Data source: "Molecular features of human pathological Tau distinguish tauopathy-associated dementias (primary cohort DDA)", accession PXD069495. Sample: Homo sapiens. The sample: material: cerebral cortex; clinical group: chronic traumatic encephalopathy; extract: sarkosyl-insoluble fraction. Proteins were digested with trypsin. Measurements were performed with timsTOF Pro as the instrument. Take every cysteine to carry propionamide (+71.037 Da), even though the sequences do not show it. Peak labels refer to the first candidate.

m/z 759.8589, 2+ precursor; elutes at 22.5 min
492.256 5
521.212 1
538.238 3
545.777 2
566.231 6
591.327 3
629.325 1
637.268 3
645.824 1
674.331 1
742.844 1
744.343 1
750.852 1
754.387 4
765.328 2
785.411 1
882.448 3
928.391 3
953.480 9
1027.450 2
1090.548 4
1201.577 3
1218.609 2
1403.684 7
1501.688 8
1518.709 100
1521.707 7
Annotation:
ion	m/z
y(4)	492.256
y(5)	591.327
y(6)	754.387
y(7)	882.448
y(8)	953.480
y(9)	1090.548
y(9)++	545.777
y(10)	1218.609
y(13)	1403.684
b(6)	566.231
b(7)	637.268
b(8)	765.328
b(9)	928.391
b(10)	1027.450
y(10)-NH3	1201.577
a(6)	538.238
precursor-H2O++	750.852
precursor	1518.709
Hits:
1. DGGAQHAQYVGPYR [99%]
Modifications: none
Error: +1.4 ppm
Matched intensity: 87%
Backbone bonds with an ion: 8 of 13
Organism: Homo sapiens
Precursor neutral mass: 1517.703 Da